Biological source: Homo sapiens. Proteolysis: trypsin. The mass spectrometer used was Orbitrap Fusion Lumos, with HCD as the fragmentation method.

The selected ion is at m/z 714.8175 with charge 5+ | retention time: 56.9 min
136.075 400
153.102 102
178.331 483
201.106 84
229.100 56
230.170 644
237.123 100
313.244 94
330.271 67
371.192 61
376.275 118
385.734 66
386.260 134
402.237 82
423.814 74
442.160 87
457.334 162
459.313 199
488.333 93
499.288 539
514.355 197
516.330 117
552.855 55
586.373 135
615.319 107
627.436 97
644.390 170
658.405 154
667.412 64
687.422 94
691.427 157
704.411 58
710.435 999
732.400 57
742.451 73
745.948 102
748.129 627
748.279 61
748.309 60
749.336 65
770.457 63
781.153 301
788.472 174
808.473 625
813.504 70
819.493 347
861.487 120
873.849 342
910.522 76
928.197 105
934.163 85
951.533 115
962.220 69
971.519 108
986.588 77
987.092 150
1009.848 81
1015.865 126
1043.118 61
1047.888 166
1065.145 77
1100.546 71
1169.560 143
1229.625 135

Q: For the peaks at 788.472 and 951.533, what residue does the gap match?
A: They sit 163.061 apart, and that matches tyrosine (Y) (residue mass 163.063).

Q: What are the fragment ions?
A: 376.275 -> y1 | 423.814 -> y3^2 | 488.333 -> y4^2 | 552.855 -> y5^2 | 667.412 -> y7^2 | 808.473 -> y10^2 | 658.405 -> y11^3 | 691.427 -> y12^3 | 1065.145 -> y13^2 | 710.435 -> y13^3 | 748.129 -> y14^3 | 781.153 -> y15^3 | 819.493 -> y16^3 | 873.849 -> y17^3 | 928.197 -> y18^3 | 457.334 -> b2 | 586.373 -> b3 | 687.422 -> b4 | 788.472 -> b5 | 951.533 -> b6 | 1229.625 -> b8 | 615.319 -> b8^2 | 770.457 -> b5-H2O | 385.734 -> b5-H2O^2 | 442.160 -> int YYD | 514.355 -> int GVK(tmt) | 627.436 -> int LGVK(tmt) | 136.075 -> Y immonium | 230.170 -> intact tag

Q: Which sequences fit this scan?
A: VK(tmt)ETTYYDVLGVK(tmt)PNATQEELK(tmt)K(tmt) (confidence 99%)